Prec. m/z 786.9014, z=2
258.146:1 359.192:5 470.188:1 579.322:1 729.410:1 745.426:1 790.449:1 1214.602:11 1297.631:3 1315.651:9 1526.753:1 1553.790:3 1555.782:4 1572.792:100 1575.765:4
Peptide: (+57.02)-SITPDQEKENLNK (prob. 35%); or something else (prob. 65%)
Measured neutral mass: 1571.788 Da
Peak annotations: 1572.792 prec, 1214.602 y10, 1315.651 y11, 359.192 b3, 1297.631 y11-H2O, 258.146 b2, 470.188 internal-PDQE, 745.426 y6

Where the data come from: Digestion was done with trypsin. Measured on timsTOF Pro.